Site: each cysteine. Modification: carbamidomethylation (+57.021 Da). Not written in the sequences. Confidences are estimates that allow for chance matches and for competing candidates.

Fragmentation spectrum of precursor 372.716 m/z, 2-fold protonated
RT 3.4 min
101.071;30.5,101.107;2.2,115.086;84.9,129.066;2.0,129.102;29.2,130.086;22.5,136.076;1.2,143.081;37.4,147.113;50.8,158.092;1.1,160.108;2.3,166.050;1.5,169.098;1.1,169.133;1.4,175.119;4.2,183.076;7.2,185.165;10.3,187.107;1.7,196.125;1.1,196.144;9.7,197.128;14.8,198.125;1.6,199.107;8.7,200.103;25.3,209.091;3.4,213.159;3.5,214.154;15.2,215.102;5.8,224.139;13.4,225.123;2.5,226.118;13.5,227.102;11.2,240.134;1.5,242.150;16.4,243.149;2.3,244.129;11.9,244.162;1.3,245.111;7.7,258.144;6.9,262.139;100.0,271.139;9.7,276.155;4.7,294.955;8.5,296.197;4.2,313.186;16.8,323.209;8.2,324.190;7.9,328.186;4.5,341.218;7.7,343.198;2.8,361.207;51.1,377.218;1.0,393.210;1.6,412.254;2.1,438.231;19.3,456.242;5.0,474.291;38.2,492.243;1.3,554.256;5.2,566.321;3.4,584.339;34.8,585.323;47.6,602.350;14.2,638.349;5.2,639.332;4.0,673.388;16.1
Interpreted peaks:
ion	m/z
imm. Q	101.071
imm. K	101.107
a2	115.086
y1-H2O	129.102
y1-NH3	130.086
b2	143.081
y1	147.113
int. LV-CO	185.165
int. VD-CO	187.107
int. AQ	200.103
int. LV	213.159
int. QL-CO	214.154
int. VD	215.102
int. QL	242.150
y2-H2O	244.129
y2-NH3	245.111
y2	262.139
b3	271.139
int. AQL	313.186
int. LVD	328.186
int. QLV	341.218
y3-H2O	343.198
y3	361.207
int. AQLV	412.254
int. QLVD	456.242
y4	474.291
y5-H2O	584.339
y5-NH3	585.323
y5	602.350
y6	673.388
Rank 1: AAQLVDK
Estimated probability: 99%
PTMs: none | Chemical formula: C32H57N9O11 | Explained intensity: 79% | Neutral mass: 743.417 Da | Order not shown by the fragments: none

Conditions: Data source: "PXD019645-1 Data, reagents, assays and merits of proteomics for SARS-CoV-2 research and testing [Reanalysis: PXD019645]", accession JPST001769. Proteolytic enzyme: trypsin. What were the spectra measured on? Orbitrap Fusion Lumos.